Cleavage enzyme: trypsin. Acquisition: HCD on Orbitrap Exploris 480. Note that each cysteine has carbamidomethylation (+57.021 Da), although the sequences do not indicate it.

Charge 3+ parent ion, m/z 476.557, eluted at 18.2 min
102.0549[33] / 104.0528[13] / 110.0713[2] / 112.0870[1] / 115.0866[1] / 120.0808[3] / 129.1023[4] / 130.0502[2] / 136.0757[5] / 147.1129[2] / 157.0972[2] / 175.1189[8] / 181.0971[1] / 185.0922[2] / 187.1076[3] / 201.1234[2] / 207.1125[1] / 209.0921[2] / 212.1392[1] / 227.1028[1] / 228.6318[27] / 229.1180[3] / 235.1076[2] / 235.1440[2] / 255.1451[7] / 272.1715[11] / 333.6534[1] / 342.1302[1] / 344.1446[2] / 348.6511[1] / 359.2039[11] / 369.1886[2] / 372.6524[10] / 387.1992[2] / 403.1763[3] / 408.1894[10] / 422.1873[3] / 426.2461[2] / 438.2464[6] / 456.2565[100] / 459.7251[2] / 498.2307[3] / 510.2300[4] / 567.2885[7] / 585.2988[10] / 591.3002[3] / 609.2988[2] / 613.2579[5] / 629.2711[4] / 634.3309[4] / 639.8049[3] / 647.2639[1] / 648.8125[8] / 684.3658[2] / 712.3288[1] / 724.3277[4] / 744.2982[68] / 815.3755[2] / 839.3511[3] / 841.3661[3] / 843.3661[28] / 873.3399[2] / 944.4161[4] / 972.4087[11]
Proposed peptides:
#1 MDRPEDVEPSPR (99%)
PTMs: none; Chemical formula: C58H94N18O22S; Theoretical neutral mass: 1426.6511 Da; Share of listed intensity explained: 84%; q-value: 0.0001; Precursor neutral mass: 1426.649 Da; Stretches of unproven order: P4-E5
Ions assigned: 102.0549 Imm-E | 104.0528 Imm-M | 112.0870 Imm-R-NH3 | 157.0972 int. PS-CO | 175.1189 y1 | 185.0922 int. PS | 201.1234 int. VE-CO | 209.0921 int. PE-H2O | 227.1028 int. PE | 228.6318 y4(2+) | 229.1180 int. VE | 255.1451 y2-NH3 | 272.1715 y2 | 342.1302 int. PED | 344.1446 int. EDV | 359.2039 y3 | 369.1886 int. DRP | 372.6524 b6(2+) | 403.1763 b3 | 422.1873 b7(2+) | 438.2464 y4-H2O | 456.2565 y4 | 498.2307 int. DRPE | 567.2885 y5-H2O | 585.2988 y5 | 591.3002 y10(2+) | 629.2711 b5 | 639.8049 y11-H2O(2+) | 648.8125 y11(2+) | 684.3658 y6 | 744.2982 b6 | 815.3755 a7 | 843.3661 b7 | 944.4161 a8 | 972.4087 b8